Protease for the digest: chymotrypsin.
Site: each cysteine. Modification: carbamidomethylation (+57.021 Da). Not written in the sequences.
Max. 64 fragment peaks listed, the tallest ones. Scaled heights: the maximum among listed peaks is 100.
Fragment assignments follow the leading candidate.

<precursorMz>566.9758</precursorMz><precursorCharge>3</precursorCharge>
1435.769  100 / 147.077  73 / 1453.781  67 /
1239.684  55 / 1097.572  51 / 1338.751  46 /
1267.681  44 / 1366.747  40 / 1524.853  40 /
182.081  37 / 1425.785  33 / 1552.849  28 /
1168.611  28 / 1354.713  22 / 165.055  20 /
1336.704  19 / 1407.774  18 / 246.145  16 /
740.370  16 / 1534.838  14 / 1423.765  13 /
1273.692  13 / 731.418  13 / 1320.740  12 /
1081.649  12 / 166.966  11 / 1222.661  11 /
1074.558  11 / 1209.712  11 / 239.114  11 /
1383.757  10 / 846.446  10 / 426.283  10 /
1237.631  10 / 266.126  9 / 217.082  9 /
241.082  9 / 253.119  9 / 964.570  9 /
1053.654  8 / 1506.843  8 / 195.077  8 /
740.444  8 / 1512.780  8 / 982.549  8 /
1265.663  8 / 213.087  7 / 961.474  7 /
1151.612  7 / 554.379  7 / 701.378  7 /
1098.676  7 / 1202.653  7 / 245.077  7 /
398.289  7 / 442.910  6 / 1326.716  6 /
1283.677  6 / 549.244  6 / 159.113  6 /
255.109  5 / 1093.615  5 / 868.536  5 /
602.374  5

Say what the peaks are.
147.077 (y(1)), 246.145 (y(2)), 982.549 (b(8)), 1097.572 (b(9)), 1168.611 (b(10)), 1267.681 (b(11)), 1366.747 (b(12)), 1453.781 (b(13)), 1552.849 (b(14)), 255.109 (b(2)-NH3), 740.370 (b(6)-NH3), 1435.769 (b(13)-H2O), 1534.838 (b(14)-H2O), 1239.684 (a(11)), 1338.751 (a(12)), 1425.785 (a(13)), 1524.853 (a(14)), 217.082 (int(ES))

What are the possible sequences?
DRESRIPKDAVVSVQ (0.99)